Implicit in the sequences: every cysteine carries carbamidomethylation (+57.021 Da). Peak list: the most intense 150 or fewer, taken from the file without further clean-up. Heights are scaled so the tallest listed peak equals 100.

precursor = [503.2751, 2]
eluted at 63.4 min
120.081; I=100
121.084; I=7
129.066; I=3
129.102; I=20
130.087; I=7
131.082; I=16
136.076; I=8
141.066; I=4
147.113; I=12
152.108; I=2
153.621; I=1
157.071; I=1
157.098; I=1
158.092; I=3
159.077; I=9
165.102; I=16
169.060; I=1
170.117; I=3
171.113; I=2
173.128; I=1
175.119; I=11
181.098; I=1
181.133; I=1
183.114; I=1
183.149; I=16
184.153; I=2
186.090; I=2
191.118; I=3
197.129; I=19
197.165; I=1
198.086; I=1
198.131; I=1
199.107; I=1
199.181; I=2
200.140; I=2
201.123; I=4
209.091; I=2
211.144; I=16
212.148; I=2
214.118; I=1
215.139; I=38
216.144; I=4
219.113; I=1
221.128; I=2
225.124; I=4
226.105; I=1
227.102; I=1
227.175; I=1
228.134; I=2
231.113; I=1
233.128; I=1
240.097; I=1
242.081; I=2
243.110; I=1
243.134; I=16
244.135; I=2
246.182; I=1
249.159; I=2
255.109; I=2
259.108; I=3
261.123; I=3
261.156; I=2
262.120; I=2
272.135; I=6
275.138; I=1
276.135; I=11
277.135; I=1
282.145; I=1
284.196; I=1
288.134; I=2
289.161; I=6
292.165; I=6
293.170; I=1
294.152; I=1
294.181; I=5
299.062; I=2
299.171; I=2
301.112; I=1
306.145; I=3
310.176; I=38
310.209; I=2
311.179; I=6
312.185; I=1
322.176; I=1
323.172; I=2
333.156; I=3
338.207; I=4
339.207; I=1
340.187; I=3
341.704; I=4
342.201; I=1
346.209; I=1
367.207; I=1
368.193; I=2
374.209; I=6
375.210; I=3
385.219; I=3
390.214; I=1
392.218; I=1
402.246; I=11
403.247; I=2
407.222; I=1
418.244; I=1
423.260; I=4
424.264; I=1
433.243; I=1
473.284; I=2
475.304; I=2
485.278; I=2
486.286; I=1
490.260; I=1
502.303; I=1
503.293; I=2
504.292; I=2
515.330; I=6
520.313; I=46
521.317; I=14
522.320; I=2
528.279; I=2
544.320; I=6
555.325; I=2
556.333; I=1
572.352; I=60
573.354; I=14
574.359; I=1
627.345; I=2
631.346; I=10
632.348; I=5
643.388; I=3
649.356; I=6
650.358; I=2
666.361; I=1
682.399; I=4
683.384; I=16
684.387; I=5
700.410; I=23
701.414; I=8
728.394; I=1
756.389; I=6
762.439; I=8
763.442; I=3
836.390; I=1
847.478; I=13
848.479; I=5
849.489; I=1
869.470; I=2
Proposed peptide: SAFQGLLNR [almost certain, 99%]
Mods: none | Chemical formula: C44H72N14O13 | Share of listed intensity explained: 44% | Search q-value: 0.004 | Specificity: one end was not made by the enzyme | Residues whose order the peaks leave open: S1-A2
Matched peaks: F immonium at 120.081; F immonium isotope at 121.084; a2 at 131.082; b2-H2O at 141.066; y1-NH3 at 158.092; b2 at 159.077; internal-GL at 171.113; y1 at 175.119; internal-AF-CO at 191.118; internal-LL-CO at 199.181; internal-LN-CO at 200.140; internal-AF at 219.113; internal-LL at 227.175; internal-LN at 228.134; y2-NH3 at 272.135; internal-FQ at 276.135; internal-GLL at 284.196; b3-H2O at 288.134; y2 at 289.161; internal-QGL at 299.171; b3 at 306.145; internal-FQG at 333.156; y3-NH3 at 385.219; y3 at 402.246; y3 isotope at 403.247; y4 at 515.330; y5-NH3 at 555.325; y5-NH3 isotope at 556.333; y5 at 572.352; y5 isotope at 573.354; y5 2nd isotope at 574.359; y6-NH3 at 683.384; y6-NH3 isotope at 684.387; y6 at 700.410; y6 isotope at 701.414; y7 at 847.478; y7 isotope at 848.479; y7 2nd isotope at 849.489

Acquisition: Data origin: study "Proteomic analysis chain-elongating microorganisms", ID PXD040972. Conditions of this sample: organism: Clostridium kluyveri-dominated enrichment culture; material: cell pellet; medium: mineral medium. The peptides come from proteins digested with trypsin. Tandem mass spectra were obtained on Q Exactive by means of HCD fragmentation.